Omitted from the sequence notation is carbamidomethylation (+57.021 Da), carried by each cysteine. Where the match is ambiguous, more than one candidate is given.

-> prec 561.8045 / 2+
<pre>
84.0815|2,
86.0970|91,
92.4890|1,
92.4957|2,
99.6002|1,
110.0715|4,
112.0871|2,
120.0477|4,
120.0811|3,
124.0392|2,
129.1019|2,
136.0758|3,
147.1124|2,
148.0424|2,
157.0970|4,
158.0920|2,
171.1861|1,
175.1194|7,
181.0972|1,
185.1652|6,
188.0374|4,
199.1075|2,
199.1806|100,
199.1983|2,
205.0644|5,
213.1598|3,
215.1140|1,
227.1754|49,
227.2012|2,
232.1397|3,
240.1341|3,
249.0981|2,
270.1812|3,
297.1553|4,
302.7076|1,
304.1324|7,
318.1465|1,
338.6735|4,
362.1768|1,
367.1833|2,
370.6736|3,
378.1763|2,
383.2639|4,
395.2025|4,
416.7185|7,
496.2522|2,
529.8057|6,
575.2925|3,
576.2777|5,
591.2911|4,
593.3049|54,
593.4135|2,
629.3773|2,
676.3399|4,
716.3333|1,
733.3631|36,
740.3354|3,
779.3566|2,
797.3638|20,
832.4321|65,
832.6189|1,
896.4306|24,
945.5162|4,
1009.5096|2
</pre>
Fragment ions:
- a2, 199.18
- imm(L/I), 86.10
- y8-CH4SO, 832.43
- y5, 593.30
- b2, 227.18
- y7-CH4SO, 733.36
- y8, 896.43
- y7, 797.36
- int VGM(ox), 304.13
- y1, 175.12
- int IV-CO, 185.17
- parent-CH4SO^2+, 529.81
- int GM(ox), 205.06
- y5-NH3, 576.28
- y5^2+, 297.16
- b4, 383.26
- y6-CH4SO, 676.34
- y9-CH4SO, 945.52
- int VG, 157.10
- y6-CH4SO^2+, 338.67
- y3, 395.20
- imm(Y), 136.08
- y2, 232.14
- int IVG, 270.18
- y6, 740.34
- y6^2+, 370.67
- int IV, 213.16
- y5-H2O, 575.29
- int VG-CO, 129.10
- y3-NH3, 378.18
- y1-NH3, 158.09
- int PT, 199.11
- y4, 496.25
- imm(R-NH3), 112.09
- y7-H2O, 779.36
- y9, 1009.51
- y2-NH3, 215.11
- int PT-H2O, 181.10
Proposed sequence: IIVGM(ox)PTYGR
Reliability: 0.99
Alternatives: none
Modifications: oxidation on M5; Monoisotopic mass: 1121.5903 Da; Bond coverage: 9 of 9; Organism: Caenorhabditis elegans; Neutral mass: 1121.594 Da

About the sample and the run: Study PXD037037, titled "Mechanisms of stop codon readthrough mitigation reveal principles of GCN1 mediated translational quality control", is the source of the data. The study's record names Caenorhabditis elegans and Homo sapiens. Protease for the digest: trypsin. Spectra were acquired by HCD fragmentation; the instrument was Q Exactive HF.